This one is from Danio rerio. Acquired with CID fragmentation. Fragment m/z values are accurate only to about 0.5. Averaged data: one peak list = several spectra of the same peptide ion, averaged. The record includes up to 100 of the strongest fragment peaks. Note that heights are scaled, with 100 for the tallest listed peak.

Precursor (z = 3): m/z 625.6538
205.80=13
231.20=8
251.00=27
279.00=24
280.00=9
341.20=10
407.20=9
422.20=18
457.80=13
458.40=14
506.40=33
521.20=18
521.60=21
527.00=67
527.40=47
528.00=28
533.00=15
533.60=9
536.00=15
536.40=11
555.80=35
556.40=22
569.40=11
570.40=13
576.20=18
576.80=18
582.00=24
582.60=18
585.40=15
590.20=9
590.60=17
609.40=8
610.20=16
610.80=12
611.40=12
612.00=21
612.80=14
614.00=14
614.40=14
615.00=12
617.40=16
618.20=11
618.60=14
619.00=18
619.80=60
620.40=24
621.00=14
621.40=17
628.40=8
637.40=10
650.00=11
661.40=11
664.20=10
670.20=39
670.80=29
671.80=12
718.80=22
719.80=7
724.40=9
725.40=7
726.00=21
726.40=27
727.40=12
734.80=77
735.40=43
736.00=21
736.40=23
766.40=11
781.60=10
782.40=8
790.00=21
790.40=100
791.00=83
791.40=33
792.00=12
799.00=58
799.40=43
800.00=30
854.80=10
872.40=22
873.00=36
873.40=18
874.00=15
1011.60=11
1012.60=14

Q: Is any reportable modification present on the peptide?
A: The answer is no.

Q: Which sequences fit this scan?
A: MFQETQVPHLLEAGFK, probability 99%

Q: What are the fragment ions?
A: 422.20 -> y4, 664.20 -> y6, 457.80 -> y8²⁺, 1011.60 -> y9, 506.40 -> y9²⁺, 555.80 -> y10²⁺, 670.20 -> y12²⁺, 734.80 -> y13²⁺, 799.00 -> y14²⁺, 872.40 -> y15²⁺, 279.00 -> b2, 407.20 -> b3, 637.40 -> b5, 609.40 -> a5

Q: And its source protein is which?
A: Guanidinoacetate N-methyltransferase (gamt, Q71N41), residues 186 to 201.